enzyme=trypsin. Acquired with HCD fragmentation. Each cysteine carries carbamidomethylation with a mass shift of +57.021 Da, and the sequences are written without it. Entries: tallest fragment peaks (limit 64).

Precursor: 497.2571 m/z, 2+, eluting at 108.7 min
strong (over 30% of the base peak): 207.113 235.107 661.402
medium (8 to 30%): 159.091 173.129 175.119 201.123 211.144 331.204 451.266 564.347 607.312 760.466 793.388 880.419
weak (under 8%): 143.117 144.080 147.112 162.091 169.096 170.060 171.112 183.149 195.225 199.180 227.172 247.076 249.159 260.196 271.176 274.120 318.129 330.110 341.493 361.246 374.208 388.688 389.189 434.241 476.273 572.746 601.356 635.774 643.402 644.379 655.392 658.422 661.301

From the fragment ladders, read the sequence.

The neutral mass of the precursor (m/z 497.2571, 2+) is 992.500 Da.

Take water plus a proton (19.018) as the start and read the y series from the C-terminus:
y1 147.112: +128.094 = K
y2 260.196: +113.084 = L/I
y3 361.246: +101.050 = T
y4 476.273: +115.027 = D
y5 607.312: +131.039 = M
y6 793.388: +186.076 = W
y7 880.419: +87.031 = S
What remains between the final y ion and the whole peptide (MH+)? 113.09 = L/I

The match is LSWMDTIK (calculated mass 992.500 Da). Telling L from I takes more than these masses.

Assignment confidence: 99%
Labelled peaks:
- 147.112: y1
- 159.091: Imm-W
- 173.129: a2
- 201.123: b2
- 260.196: y2
- 361.246: y3
- 388.688: y6-NH3^2+
- 476.273: y4
- 607.312: y5
- 793.388: y6
- 880.419: y7
Likely co-fragmented peptide: SFVPLYIR, 2+, precursor 497.79. Ions: y1 175.119, b2 235.107, y3 451.266, y4 564.347, y5 661.402, y6 760.466